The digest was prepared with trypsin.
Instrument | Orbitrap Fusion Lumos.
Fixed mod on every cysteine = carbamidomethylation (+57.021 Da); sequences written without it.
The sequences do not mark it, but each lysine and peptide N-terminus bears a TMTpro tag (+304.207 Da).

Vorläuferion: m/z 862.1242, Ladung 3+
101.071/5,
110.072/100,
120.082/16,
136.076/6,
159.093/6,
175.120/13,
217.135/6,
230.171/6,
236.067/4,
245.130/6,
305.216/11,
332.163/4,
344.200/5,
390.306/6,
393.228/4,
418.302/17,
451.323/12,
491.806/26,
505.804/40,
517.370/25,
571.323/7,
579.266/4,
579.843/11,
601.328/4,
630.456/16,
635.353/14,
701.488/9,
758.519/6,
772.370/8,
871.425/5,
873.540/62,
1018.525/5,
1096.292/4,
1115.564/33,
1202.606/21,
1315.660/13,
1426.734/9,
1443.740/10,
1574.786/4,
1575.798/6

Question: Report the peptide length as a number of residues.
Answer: Peptide length = 20 residues.

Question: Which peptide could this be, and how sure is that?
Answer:
- IVLAGDHMQLSPFVYSEFAR (confidence 0.99)

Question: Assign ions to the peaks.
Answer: imm(H) at 110.07 | b6 at 873.54 | b7++ at 505.80 | y9 at 1115.56 | b2 at 517.37 | y10 at 1202.61 | b1 at 418.30 | b3 at 630.46 | imm(F) at 120.08 | b9++ at 635.35 | y1 at 175.12 | y11 at 1315.66 | intact tag at 305.22 | y12 at 1443.74 | y12-NH3 at 1426.73 | b4 at 701.49 | y6 at 772.37 | b8++ at 571.32 | internal PF at 245.13 | y13 isotope at 1575.80 | b5 at 758.52 | a1 at 390.31 | imm(Y) at 136.08 | internal PF-CO at 217.14 | imm(Q) at 101.07 | y8 at 1018.53 | internal PFV at 344.20 | y7 at 871.43 | y13 at 1574.79 | internal SPF at 332.16 | y3 at 393.23

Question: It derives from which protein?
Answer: Probable helicase with zinc finger domain (Helz, Q6DFV5), residues 817 to 836.

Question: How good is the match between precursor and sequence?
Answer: By calculation the m/z is 862.1233, which means an error of +1.1 ppm.

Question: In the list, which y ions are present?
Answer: y1, y3, y6, y7, y8, y9, y10, y11, y12 and y13.

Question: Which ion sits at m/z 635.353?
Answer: The m/z 635.353 peak is b9++, meaning the first 9 residues (IVLAGDHMQ), charge 2+.